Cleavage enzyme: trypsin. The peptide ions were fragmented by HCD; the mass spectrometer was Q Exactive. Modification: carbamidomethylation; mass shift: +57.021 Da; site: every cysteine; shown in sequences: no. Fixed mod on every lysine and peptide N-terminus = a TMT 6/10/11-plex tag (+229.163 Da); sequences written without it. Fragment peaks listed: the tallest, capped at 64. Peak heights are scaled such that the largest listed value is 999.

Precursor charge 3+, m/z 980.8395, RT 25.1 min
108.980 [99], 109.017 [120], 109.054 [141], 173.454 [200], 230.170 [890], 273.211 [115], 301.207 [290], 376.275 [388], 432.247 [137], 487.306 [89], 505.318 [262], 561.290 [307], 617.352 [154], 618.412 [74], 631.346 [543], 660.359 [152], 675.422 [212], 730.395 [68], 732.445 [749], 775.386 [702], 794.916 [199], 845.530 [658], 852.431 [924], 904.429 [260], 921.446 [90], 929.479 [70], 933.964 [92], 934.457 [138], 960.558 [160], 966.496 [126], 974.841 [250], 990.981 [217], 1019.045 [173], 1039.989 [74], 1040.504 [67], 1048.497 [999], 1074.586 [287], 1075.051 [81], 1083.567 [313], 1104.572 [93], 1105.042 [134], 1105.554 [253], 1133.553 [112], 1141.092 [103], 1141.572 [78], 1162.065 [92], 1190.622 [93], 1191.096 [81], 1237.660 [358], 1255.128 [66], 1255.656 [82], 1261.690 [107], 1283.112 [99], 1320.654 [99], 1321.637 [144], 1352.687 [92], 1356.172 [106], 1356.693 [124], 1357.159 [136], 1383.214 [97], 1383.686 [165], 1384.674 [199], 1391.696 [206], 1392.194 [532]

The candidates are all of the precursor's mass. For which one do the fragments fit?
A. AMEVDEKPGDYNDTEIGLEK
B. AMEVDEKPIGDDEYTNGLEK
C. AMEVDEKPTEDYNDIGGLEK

Best fit: C
How many b and y ions match? 21 for A, 21 for B and 33 for C.

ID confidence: 0.99
Ion assignments: y1 at 376.275, y2 at 505.318, y4 at 675.422, y5 at 732.445, y6 at 845.530, y7 at 960.558, y8 at 1074.586, y9 at 1237.660, y10 at 1352.687, y14++ at 1019.045, y15++ at 1083.567, y16++ at 1141.092, y17++ at 1190.622, y18++ at 1255.128, y19++ at 1320.654, b1 at 301.207, b2 at 432.247, b3 at 561.290, b4 at 660.359, b5 at 775.386, b6 at 904.429, b7 at 1261.690, b7++ at 631.346, b9++ at 730.395, b10++ at 794.916, b11++ at 852.431, b12++ at 933.964, b13++ at 990.981, b14++ at 1048.497, b15++ at 1105.042, b16++ at 1133.553, b17++ at 1162.065, b19++ at 1283.112, y2-H2O at 487.306, y15-NH3++ at 1075.051, b14-NH3++ at 1039.989, a1 at 273.211, prec-H2O+++ at 974.841, intact tag at 230.170, b12++ isotope at 934.457